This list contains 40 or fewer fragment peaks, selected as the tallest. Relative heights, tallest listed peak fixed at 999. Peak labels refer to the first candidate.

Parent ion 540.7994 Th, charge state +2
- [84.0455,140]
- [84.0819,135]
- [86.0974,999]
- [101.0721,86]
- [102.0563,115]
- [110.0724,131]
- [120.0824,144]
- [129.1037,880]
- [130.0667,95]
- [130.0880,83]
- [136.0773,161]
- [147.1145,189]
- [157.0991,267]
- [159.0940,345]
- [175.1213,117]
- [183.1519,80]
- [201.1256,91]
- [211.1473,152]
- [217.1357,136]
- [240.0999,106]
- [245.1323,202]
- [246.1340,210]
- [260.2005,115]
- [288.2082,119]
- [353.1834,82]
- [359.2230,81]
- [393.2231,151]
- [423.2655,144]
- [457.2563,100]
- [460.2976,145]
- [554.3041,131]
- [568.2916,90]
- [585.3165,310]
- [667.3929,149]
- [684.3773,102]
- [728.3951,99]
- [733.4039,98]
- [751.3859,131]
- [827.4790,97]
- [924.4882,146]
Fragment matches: 147.1145 = y1+ +K; 260.2005 = y2+ +I; 423.2655 = y3+ +Y; 554.3041 = y4+ +M; 667.3929 = y5+ +L; 157.0991 = b2+ +GV; 130.0880 = y1-NH3+; 129.1037 = a2+; 84.0455 = immonium E-H2O; 84.0819 = immonium K-NH3; 86.0974 = immonium L/I; 101.0721 = immonium Q; 102.0563 = immonium E; 136.0773 = immonium Y
Best candidate: GVEQLMYIK
Probability correct: 99%
Competing matches: none close
Modified residues: none
Molecular formula: C49H81N11O14S
Monoisotopic mass: 1079.5685 Da
Mass error: +14.5 ppm
Specificity: one end was not made by the enzyme
Order taken from the database: G1-V2, E3-Q4

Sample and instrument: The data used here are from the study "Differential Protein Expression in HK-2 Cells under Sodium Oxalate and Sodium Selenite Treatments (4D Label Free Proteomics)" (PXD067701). The origin of the sample is Homo sapiens. Recorded for this sample: strain: HK-2; material: cells; treatment: sodium oxalate. Digestion enzyme: trypsin. MS instrument: Q Exactive | fragmentation: HCD.